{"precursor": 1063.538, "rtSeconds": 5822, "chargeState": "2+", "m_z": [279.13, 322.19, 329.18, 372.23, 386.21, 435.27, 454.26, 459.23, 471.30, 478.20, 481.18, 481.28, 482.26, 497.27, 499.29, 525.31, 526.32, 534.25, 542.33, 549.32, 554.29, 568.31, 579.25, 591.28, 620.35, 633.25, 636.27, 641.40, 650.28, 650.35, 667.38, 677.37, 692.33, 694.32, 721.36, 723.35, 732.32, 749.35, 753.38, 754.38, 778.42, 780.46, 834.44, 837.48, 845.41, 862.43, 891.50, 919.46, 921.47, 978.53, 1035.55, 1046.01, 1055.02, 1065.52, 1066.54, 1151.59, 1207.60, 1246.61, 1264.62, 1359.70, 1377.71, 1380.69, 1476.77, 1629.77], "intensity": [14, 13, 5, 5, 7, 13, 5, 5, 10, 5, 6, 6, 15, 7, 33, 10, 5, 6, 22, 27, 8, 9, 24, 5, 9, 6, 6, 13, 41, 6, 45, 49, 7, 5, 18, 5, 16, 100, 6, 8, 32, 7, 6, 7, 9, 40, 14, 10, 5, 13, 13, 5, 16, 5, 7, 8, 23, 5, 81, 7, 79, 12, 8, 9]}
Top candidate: GITNLC[+47.9847]VIGGDGSLTGANLFR
Confidence in the match: 0.45
Runners-up: GITNLC[+47.9847]VIGGDGSLTGANIFR (0.45)
Ions assigned (best match): 322.19 -> y2, 386.21 -> b4, 435.27 -> y3, 478.20 -> int. NLC[+47.9847]V, 481.28 -> b5-H2O, 482.26 -> b5-NH3, 499.29 -> b5, 549.32 -> y4, 620.35 -> y5, 633.25 -> b6-NH3, 650.28 -> b6, 677.37 -> y6, 721.36 -> a7, 732.32 -> b7-NH3, 749.35 -> b7, 778.42 -> y7, 834.44 -> a8, 845.41 -> b8-NH3, 862.43 -> b8, 891.50 -> y8, 919.46 -> b9, 978.53 -> y9, 1035.55 -> y10, 1055.02 -> precursor-NH3++, 1207.60 -> y12, 1246.61 -> y13-H2O, 1264.62 -> y13, 1359.70 -> y14-H2O, 1377.71 -> y14, 1476.77 -> y15

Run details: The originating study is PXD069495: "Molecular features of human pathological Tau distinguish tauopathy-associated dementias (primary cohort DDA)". Species of origin: Homo sapiens. Experimental condition: material: cerebral cortex; clinical group: chronic traumatic encephalopathy; extract: sarkosyl-insoluble fraction. Proteolysis: trypsin. Source instrument: timsTOF Pro.